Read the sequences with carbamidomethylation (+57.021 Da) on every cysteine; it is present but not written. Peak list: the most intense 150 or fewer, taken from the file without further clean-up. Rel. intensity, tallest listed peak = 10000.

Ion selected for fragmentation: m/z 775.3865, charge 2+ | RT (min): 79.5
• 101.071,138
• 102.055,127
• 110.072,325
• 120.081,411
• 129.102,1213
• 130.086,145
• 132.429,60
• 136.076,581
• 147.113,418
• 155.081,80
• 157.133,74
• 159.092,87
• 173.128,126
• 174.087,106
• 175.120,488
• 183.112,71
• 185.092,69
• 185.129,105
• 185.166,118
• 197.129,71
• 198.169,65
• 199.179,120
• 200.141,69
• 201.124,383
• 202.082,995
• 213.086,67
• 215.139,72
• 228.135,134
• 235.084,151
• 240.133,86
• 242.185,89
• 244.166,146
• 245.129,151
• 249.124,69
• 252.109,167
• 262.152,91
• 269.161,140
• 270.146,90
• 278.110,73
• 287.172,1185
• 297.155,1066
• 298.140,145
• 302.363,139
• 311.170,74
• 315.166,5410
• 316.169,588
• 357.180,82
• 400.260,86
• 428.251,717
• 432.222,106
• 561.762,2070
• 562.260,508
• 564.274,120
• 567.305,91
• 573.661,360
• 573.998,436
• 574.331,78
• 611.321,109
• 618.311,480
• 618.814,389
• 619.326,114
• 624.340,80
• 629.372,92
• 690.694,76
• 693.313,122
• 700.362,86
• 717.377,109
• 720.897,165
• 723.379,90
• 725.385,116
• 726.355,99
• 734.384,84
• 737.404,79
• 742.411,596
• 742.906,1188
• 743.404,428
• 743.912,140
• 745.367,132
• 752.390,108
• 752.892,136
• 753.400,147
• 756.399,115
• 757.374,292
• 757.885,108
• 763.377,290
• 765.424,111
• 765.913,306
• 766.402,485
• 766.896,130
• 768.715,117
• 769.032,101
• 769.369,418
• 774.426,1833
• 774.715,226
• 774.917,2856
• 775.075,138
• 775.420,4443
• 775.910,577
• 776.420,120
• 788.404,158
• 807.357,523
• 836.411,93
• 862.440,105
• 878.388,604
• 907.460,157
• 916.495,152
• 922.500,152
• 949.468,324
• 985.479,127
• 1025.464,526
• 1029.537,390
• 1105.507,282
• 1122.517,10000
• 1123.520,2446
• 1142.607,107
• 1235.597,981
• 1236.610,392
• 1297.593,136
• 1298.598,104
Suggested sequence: NSLLPFANETNSSR [99%]
Modified residues: none | Elemental formula: C65H104N20O24 | Calculated monoisotopic mass: 1548.7532 Da | Mass error: +3.4 ppm | Matched intensity: 53% | Cleavages seen: 10 of 13 | From protein: Serine/threonine-protein kinase LATS1 (LATS1, O95835) | Protein's organism: Homo sapiens | Residues the ladder does not order: N1-S2, T10-S12
What each peak is:
imm(E) 102.055
imm(F) 120.081
internal SL-CO 173.128
a_2 174.087
y_1 175.120
internal SL-H2O 183.112
internal SL 201.124
b_2 202.082
internal PF 245.129
y_2 262.152
a_3 287.172
b_3-H2O 297.155
b_3-NH3 298.140
b_3 315.166
b_3 13C 316.169
b_4 428.251
y_10++ 561.762
y_10++ 13C 562.260
y_5 564.274
y_6 693.313
y_7 807.357
y_8 878.388
y_9 1025.464
y_10 1122.517
y_10 13C 1123.520
y_11 1235.597
y_11 13C 1236.610

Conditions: Source species: Homo sapiens. Experimental condition: material: cultured breast cancer cells. Enzymatic digestion was performed using trypsin. Fragmentation used: HCD.